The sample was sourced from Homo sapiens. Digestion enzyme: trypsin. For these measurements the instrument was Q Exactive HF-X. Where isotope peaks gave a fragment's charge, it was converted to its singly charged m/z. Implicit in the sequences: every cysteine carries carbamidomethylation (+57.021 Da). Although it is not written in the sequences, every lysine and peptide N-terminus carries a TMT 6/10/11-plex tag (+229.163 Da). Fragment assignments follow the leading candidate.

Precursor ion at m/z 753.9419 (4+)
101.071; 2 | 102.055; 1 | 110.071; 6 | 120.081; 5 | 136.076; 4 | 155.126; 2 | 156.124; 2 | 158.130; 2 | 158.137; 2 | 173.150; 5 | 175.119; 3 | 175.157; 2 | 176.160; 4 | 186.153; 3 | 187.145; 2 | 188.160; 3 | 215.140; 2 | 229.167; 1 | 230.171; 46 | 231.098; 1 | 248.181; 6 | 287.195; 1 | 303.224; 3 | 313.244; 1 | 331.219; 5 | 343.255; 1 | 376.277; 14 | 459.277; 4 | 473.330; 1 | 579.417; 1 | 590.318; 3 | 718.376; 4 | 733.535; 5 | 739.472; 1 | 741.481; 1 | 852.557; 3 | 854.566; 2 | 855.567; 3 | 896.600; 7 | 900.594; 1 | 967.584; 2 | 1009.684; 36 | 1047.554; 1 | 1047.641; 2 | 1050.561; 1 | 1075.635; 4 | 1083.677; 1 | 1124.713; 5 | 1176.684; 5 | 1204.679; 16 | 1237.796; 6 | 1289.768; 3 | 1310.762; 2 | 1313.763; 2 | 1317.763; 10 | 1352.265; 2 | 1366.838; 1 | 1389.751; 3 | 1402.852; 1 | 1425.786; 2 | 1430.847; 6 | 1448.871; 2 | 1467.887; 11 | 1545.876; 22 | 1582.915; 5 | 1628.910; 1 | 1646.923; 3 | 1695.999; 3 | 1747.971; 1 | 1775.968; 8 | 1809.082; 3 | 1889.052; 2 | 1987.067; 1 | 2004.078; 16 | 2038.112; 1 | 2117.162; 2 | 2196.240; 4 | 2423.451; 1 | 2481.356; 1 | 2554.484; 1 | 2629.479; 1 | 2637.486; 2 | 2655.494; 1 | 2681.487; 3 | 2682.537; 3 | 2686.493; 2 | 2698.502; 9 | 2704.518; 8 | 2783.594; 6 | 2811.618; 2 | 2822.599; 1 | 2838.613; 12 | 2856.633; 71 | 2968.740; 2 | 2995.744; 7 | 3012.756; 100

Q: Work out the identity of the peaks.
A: 101.071 imm Q | 102.055 imm E | 136.076 imm Y | 230.171 tag ion | 303.224 a1 | 331.219 b1 | 376.277 y1 | 459.277 b2 | 590.318 b3 | 718.376 b4 | 733.535 y2 | 896.600 y3 | 1009.684 y4 | 1047.641 a5 | 1075.635 b5 | 1124.713 y5 | 1176.684 a6 | 1204.679 b6 | 1237.796 y6 | 1289.768 a7 | 1317.763 b7 | 1366.838 y7 | 1402.852 a8 | 1430.847 b8 | 1467.887 y8 | 1545.876 b9 | 1582.915 y9 | 1628.910 b10-H2O | 1646.923 b10 | 1695.999 y10 | 1747.971 a11 | 1775.968 b11 | 1809.082 y11 | 1889.052 b12 | 1987.067 b13-NH3 | 2004.078 b13 | 2117.162 b14 | 2423.451 y14 | 2554.484 y15 | 2637.486 b16 | 2682.537 y16 | 3012.756 parent

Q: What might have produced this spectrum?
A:
  TQMQKELLDTELDLYKK - confident

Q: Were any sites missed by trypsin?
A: Total missed: 2 (after K5 and K16).

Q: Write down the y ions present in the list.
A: y1, y2, y3, y4, y5, y6, y7, y8, y9, y10, y11, y14, y15 and y16.

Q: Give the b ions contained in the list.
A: b1, b2, b3, b4, b5, b6, b7, b8, b9, b10, b11, b12, b13, b14 and b16.

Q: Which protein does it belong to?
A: RNA-binding protein 26 (RBM26, Q5T8P6), residues 808 to 824.